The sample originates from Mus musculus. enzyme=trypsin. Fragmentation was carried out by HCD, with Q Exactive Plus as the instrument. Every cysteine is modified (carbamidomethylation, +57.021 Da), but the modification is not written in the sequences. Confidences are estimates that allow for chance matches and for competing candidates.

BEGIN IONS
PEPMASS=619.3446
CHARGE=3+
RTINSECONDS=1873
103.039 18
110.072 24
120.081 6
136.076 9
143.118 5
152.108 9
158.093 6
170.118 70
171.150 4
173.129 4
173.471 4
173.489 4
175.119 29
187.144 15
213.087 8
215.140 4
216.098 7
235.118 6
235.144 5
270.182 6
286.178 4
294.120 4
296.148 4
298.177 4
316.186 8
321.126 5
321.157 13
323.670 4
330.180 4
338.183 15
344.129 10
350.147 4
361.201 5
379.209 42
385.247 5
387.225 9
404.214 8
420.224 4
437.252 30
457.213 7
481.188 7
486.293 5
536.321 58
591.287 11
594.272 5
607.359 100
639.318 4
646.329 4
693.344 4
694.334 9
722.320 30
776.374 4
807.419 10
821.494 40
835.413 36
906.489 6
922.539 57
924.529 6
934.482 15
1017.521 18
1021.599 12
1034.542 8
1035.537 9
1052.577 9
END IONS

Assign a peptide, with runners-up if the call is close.
LQHPDMLVTK(+86.04)AVVYR (confidence 0.90)

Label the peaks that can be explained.
imm(H) at 110.072 | imm(Y) at 136.076 | y1-NH3 at 158.093 | y1 at 175.119 | internal PD at 213.087 | internal HP at 235.118 | internal AVV at 270.182 | internal K(+86.04)A at 286.178 | b5 2+ at 296.148 | internal TK(+86.04)-H2O at 298.177 | internal TK(+86.04) at 316.186 | y2-NH3 at 321.157 | y2 at 338.183 | internal PDM at 344.129 | internal HPD at 350.147 | b3-H2O at 361.201 | b3 at 379.209 | internal K(+86.04)AV at 385.247 | internal TK(+86.04)A at 387.225 | y3-NH3 at 420.224 | y3 at 437.252 | internal PDML at 457.213 | internal HPDM at 481.188 | internal VTK(+86.04)A at 486.293 | y4 at 536.321 | b5 at 591.287 | y5 at 607.359 | a6 at 694.334 | b6 at 722.320 | a7 at 807.419 | y6 at 821.494 | b7 at 835.413 | a8 at 906.489 | y7 at 922.539 | b8 at 934.482 | b9-H2O at 1017.521 | y8 at 1021.599 | b9 at 1035.537

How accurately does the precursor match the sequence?
A theoretical m/z of 619.3415 puts the error at +5.0 ppm.